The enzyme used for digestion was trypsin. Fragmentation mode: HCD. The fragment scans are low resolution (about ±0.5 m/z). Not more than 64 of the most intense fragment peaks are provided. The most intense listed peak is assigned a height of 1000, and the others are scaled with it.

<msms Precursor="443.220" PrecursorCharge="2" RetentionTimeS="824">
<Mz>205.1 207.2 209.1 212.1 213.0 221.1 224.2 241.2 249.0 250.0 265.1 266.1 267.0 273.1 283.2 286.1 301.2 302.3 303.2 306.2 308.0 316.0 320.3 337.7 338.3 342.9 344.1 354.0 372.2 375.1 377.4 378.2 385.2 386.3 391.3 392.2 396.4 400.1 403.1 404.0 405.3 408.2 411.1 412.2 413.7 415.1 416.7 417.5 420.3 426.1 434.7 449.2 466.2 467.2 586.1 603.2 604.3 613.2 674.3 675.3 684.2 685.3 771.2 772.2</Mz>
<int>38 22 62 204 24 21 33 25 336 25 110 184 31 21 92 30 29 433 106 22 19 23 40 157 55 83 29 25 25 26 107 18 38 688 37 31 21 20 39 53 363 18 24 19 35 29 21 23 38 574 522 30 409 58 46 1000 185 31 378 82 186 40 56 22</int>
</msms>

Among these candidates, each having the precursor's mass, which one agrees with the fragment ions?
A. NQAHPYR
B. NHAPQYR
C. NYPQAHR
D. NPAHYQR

It's D: NPAHYQR.

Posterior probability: 99%
Labelled peaks: 212.1 (b2); 265.1 (b3-H2O); 266.1 (b3-NH3); 283.2 (b3); 286.1 (y2-NH3); 302.3 (y4^2); 337.7 (y5^2); 386.3 (y6^2); 403.1 (b4-NH3); 420.3 (b4); 449.2 (y3-NH3); 466.2 (y3); 467.2 (y3+i); 603.2 (y4); 604.3 (y4+i); 674.3 (y5); 675.3 (y5+i)